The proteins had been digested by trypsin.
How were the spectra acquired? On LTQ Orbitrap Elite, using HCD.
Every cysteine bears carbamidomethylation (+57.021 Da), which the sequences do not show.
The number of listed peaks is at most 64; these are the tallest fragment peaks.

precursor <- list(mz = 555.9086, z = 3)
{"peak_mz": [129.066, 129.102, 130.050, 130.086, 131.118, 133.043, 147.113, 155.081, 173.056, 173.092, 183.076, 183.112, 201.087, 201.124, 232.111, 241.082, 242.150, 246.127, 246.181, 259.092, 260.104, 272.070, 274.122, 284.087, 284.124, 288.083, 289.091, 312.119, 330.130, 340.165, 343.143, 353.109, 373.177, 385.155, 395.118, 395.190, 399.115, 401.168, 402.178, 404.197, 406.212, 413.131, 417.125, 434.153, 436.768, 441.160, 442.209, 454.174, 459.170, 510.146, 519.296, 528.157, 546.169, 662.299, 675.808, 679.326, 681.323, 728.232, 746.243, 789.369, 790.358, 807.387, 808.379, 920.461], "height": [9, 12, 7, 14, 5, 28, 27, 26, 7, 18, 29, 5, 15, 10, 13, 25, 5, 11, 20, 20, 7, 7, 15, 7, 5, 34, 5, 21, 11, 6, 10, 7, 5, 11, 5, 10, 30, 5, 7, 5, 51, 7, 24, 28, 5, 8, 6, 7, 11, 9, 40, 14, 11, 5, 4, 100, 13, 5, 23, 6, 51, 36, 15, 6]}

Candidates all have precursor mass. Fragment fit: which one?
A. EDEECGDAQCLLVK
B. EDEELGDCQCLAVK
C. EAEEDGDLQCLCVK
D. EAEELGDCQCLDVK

Answer: C
Series b and y, matched ions: 2 for A, 2 for B, 13 for C and 5 for D.

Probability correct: 99%
Fragment matches: 129.102 [y1-H2O] | 130.086 [y1-NH3] | 133.043 [imm. C(cam)] | 147.113 [y1] | 173.056 [internal DG] | 173.092 [a2] | 183.076 [b2-H2O] | 201.087 [b2] | 232.111 [internal CV-CO] | 241.082 [internal EE-H2O] | 242.150 [internal LQ] | 246.127 [internal CL-CO] | 246.181 [y2] | 259.092 [internal EE] | 260.104 [internal CV] | 274.122 [internal CL] | 288.083 [internal DGD] | 312.119 [b3-H2O] | 330.130 [b3] | 340.165 [y5++] | 401.168 [internal DGDL] | 402.178 [internal LQC] | 404.197 [y6++] | 406.212 [y3] | 417.125 [internal EDGD] | 434.153 [internal CLC] | 441.160 [b4-H2O] | 459.170 [b4] | 519.296 [y4] | 662.299 [y5-NH3] | 679.326 [y5] | 728.232 [b7-H2O] | 746.243 [b7] | 790.358 [y6-NH3] | 807.387 [y6] | 920.461 [y7]